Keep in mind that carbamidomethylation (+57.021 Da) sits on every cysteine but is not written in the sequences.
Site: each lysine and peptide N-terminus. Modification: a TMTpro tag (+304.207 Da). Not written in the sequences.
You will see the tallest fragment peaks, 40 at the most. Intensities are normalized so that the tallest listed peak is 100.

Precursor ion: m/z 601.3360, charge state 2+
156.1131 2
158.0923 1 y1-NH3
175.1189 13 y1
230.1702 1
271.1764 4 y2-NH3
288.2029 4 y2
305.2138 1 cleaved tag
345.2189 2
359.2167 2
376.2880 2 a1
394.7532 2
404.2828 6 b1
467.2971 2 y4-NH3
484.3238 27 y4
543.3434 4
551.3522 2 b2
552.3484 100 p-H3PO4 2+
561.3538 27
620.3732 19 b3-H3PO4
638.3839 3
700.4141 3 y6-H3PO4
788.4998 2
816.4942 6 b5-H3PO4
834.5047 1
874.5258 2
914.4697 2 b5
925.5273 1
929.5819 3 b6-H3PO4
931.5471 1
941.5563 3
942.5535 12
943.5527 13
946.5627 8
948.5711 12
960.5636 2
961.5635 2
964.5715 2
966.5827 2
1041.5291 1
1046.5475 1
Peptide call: VFS(ph)PVIR (very strong)
Modified residues: phosphorylation on S3
Bonds covered: 5 of 6
Protein's organism: Homo sapiens
Neutral mass: 1200.657 Da
Order not fixed by the main ion series: P4-V5

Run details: Origin (species): Homo sapiens. Cleaved with trypsin. The fragmentation method was HCD, and the measurements were made on Orbitrap Ascend.